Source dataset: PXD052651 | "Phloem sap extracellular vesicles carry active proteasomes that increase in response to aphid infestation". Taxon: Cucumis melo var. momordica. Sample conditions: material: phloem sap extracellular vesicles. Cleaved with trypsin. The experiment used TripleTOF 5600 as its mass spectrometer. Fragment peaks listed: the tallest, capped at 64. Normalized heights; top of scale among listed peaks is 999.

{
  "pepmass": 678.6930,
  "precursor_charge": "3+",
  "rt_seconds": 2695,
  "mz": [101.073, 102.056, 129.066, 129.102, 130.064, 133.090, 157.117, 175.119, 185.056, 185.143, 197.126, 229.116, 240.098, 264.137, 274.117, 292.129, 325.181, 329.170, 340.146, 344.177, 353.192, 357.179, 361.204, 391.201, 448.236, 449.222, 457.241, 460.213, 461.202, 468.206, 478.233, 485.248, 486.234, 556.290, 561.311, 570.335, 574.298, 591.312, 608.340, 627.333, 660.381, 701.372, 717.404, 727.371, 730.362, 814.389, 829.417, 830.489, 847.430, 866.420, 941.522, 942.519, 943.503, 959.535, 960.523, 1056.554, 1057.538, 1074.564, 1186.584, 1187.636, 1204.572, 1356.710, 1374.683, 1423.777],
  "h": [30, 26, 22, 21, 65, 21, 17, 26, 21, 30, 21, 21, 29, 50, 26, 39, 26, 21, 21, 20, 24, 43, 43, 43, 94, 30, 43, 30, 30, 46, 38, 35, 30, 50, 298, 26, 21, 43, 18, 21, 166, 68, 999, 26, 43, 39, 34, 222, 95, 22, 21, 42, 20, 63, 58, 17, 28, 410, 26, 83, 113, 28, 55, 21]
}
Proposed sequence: QYVSLQQLDELGVLSWR
Match probability: 0.99
Mods: none | Calculated mass: 2033.0582 Da | Share of listed intensity explained: 81% | Bonds covered: 14 of 16 | Species: Cucumis melo
Peak annotations:
175.12	y1
361.20	y2
448.24	y3
561.31	y4
660.38	y5
717.40	y6
830.49	y7
959.54	y8
1074.56	y9
1187.64	y10
292.13	b2
391.20	b3
478.23	b4
591.31	b5
847.43	b7
960.52	b8
1204.57	b10
1374.68	b12
344.18	y2-17
941.52	y8-18
1056.55	y9-18
274.12	b2-18
460.21	b4-18
461.20	b4-17
574.30	b5-17
701.37	b6-18
829.42	b7-18
942.52	b8-18
943.50	b8-17
1057.54	b9-18
1186.58	b10-18
264.14	a2
229.12	int. LD
357.18	int. QLD
457.24	int. SLQQ
102.06	Imm-E